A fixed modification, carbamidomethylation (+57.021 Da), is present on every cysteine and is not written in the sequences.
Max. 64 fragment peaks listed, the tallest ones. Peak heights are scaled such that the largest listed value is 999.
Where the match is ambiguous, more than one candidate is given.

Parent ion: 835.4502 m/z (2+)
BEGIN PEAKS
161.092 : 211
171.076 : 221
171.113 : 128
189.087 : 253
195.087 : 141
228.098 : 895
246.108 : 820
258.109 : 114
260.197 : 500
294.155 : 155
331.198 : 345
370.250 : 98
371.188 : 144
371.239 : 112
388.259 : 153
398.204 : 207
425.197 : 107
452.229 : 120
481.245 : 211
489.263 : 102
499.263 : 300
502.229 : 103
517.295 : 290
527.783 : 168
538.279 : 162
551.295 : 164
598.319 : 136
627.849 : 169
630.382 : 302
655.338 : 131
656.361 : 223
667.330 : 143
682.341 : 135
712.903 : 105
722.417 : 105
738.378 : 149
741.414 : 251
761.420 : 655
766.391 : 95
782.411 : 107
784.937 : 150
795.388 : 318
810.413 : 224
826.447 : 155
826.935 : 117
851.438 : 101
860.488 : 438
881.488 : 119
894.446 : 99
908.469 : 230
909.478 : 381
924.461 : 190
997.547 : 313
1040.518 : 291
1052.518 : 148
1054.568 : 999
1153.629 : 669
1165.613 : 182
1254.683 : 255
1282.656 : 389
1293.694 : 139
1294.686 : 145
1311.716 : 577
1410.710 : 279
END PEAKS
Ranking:
- TSGLGTVGHVMLEQIK (99%)
Modified residues: none | Mass error: -0.6 ppm | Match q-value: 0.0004 | Organism: Cupriavidus metallidurans | Neutral mass: 1668.886 Da | Peptide ends: one end was not made by the enzyme | Residues whose order the peaks leave open: I15-K16
Fragment matches:
BEGIN PEAKS
161.092 : 211 = a2
171.076 : 221 = b2-H2O
171.113 : 128 = int. GL
189.087 : 253 = b2
195.087 : 141 = int. GH
228.098 : 895 = b3-H2O
246.108 : 820 = b3
258.109 : 114 = int. EQ
260.197 : 500 = y2
294.155 : 155 = int. VGH
331.198 : 345 = n/a
370.250 : 98 = n/a
371.188 : 144 = n/a
371.239 : 112 = n/a
388.259 : 153 = y3
398.204 : 207 = b5-H2O
425.197 : 107 = int. GHVM
452.229 : 120 = n/a
481.245 : 211 = n/a
489.263 : 102 = n/a
499.263 : 300 = n/a
502.229 : 103 = int. MLEQ
517.295 : 290 = y4
527.783 : 168 = y9^2+
538.279 : 162 = n/a
551.295 : 164 = n/a
598.319 : 136 = b7-H2O
627.849 : 169 = y11^2+
630.382 : 302 = y5
655.338 : 131 = b8-H2O
656.361 : 223 = y12^2+
667.330 : 143 = n/a
682.341 : 135 = n/a
712.903 : 105 = y13^2+
722.417 : 105 = n/a
738.378 : 149 = n/a
741.414 : 251 = y14^2+
761.420 : 655 = y6
766.391 : 95 = n/a
782.411 : 107 = a9
784.937 : 150 = y15^2+
795.388 : 318 = n/a
810.413 : 224 = b9
826.447 : 155 = precursor-H2O^2+
826.935 : 117 = precursor-NH3^2+
851.438 : 101 = n/a
860.488 : 438 = y7
881.488 : 119 = a10
894.446 : 99 = n/a
908.469 : 230 = n/a
909.478 : 381 = b10
924.461 : 190 = n/a
997.547 : 313 = y8
1040.518 : 291 = b11
1052.518 : 148 = n/a
1054.568 : 999 = y9
1153.629 : 669 = y10
1165.613 : 182 = n/a
1254.683 : 255 = y11
1282.656 : 389 = b13
1293.694 : 139 = y12-H2O
1294.686 : 145 = y12-NH3
1311.716 : 577 = y12
1410.710 : 279 = b14
END PEAKS

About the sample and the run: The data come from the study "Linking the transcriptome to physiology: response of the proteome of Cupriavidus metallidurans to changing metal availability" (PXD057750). The sample originates from Cupriavidus metallidurans CH34. Sample details: medium: Tris-buffered mineral salt medium with sodium gluconate. Protease: trypsin. Which instrument and fragmentation? Orbitrap Exploris 480 and HCD.